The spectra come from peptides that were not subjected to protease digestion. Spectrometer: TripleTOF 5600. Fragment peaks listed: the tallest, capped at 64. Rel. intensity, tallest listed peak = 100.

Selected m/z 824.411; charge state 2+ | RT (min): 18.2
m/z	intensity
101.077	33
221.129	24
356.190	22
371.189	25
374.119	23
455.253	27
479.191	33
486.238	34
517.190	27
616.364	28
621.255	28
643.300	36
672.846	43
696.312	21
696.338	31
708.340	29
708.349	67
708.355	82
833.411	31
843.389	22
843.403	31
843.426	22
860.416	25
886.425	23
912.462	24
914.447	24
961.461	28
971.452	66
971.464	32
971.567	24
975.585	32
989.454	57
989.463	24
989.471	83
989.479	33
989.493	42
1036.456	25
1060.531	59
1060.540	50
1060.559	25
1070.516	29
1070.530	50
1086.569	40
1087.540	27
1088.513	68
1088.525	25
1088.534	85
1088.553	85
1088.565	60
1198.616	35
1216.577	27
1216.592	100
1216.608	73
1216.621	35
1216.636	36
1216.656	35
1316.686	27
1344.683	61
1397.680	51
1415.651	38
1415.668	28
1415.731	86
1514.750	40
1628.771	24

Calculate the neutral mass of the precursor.
1646.807 Da. Working: subtract the proton mass 1.00728 from the m/z, then multiply by 2.

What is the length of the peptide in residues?
14 residues in total.

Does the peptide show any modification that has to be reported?
No modifications to list.

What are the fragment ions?
* 356.190 = int(QVQ)
* 374.119 = b(3)
* 486.238 = b(8)-H2O++
* 643.300 = b(5)
* 672.846 = b(11)++
* 696.338 = b(6)-H2O
* 708.349 = b(12)++
* 843.403 = b(7)-H2O
* 961.461 = a(8)
* 971.464 = b(8)-H2O
* 989.471 = b(8)
* 1060.540 = a(9)
* 1070.530 = b(9)-H2O
* 1088.534 = b(9)
* 1216.592 = b(10)
* 1344.683 = b(11)
* 1397.680 = b(12)-H2O
* 1415.668 = b(12)
* 1514.750 = b(13)

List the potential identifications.
EEDLRAFQVQQAVD
ID confidence: 99%

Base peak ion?
Peak m/z 1216.592 -> b(10): the first 10 residues (EEDLRAFQVQ), charge 1+.

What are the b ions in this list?
b3, b5, b8, b9, b10, b11, b12 and b13.

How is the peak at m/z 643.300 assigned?
Assignment for m/z 643.300: b(5), i.e. the first 5 residues (EEDLR), charge 1+.

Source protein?
Bone morphogenetic protein 1 (BMP1, P13497), residues 60 to 73.